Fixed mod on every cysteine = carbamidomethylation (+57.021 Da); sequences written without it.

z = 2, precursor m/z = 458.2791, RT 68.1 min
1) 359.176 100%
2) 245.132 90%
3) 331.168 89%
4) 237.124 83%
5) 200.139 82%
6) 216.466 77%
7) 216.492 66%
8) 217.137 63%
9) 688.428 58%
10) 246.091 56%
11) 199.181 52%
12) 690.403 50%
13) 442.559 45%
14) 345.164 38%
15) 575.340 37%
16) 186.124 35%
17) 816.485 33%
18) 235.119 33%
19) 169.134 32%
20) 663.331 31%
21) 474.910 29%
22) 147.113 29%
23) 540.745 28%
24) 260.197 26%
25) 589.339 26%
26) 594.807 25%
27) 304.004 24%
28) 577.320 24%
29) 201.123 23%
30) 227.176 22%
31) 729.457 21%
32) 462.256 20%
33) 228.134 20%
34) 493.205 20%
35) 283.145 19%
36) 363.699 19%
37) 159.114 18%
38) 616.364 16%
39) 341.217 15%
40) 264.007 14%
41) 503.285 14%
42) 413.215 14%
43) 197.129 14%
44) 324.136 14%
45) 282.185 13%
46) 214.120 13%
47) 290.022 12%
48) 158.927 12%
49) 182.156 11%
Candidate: NLLISDLK
Confidence in the match: high
Also possible: n/a
PTMs: none
Formula: C41H74N10O13
Theoretical neutral mass: 914.5437 Da
Cleavages seen: 5 of 7
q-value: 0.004
Peak assignments: 147.113 -> y1, 200.139 -> a2, 228.134 -> b2, 260.197 -> y2, 341.217 -> b3, 462.256 -> y4, 575.340 -> y5, 688.428 -> y6

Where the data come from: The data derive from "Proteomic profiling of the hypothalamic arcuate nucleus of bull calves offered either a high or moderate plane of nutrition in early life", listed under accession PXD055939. The biological material was derived from Bos taurus. Tissue homogenised with beads, protein extracted and digested with the PreOmics iST kit; peptides in 3% acetonitrile/0.1% formic acid analysed by label-free nanoLC-MS/MS on an M-Class UPLC coupled to a Q Exactive HF-X; MaxQuant/Andromeda search. Sample conditions: material: hypothalamic arcuate nucleus. Enzyme: trypsin. MS2 fragmentation method: HCD.